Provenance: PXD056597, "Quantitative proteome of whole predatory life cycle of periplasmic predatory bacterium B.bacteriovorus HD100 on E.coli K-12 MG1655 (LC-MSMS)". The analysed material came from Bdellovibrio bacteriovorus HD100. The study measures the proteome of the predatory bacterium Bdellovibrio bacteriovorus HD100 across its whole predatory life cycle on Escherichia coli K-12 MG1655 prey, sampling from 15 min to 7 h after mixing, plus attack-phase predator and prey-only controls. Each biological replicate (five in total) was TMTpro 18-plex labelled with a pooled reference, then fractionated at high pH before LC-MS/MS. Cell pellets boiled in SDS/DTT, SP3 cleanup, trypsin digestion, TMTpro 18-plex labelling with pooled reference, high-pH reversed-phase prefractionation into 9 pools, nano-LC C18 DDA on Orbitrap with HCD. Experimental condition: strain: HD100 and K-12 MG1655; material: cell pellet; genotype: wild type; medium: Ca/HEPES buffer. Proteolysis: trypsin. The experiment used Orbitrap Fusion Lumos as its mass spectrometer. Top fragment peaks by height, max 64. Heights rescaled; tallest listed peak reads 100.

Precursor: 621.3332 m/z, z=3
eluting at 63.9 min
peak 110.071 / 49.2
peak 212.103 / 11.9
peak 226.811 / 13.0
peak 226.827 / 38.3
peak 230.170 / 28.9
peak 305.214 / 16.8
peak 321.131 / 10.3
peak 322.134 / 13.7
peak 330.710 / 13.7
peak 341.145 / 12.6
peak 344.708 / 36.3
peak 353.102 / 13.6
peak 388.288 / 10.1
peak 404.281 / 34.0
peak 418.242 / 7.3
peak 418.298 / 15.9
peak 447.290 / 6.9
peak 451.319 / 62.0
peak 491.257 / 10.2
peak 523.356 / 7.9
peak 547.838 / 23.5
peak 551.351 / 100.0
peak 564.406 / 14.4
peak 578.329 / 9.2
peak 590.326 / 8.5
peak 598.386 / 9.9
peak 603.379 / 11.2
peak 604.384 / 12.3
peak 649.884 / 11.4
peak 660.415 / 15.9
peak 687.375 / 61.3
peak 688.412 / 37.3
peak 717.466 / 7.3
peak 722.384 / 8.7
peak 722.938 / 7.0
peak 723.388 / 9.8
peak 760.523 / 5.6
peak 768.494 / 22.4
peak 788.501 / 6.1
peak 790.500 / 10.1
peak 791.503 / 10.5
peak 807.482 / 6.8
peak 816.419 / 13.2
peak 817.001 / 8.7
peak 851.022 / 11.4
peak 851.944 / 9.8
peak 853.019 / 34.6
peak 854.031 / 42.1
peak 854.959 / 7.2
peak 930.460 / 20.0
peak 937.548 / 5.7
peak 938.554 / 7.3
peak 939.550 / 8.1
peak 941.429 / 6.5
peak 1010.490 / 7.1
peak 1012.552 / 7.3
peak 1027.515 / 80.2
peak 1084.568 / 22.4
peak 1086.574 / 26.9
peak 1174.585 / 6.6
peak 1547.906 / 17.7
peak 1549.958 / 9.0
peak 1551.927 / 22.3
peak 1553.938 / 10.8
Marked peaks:
imm(H)	110.07
int. PN	212.10
intact tag	305.21
int. PNE	341.15
b3^2	344.71
b1	404.28
b4^2	418.24
y4	491.26
a2	523.36
b2	551.35
y5	590.33
a3	660.42
y6	687.38
b3	688.41
y7	816.42
y8	930.46
y9-NH3	1010.49
y9	1027.52
y10	1174.59
Potential peptides: {"[TMTpro]-VFHFPNEPVSQTR": "99%"}
Modifications: a TMTpro tag on the N-terminus
Monoisotopic mass: 1860.9807 Da
Error: -1.6 ppm
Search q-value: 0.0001
Protein: Putative amino acid ABC transporter (Bd1429, Q6MN34)
Location: 101-113
Organism: Bdellovibrio bacteriovorus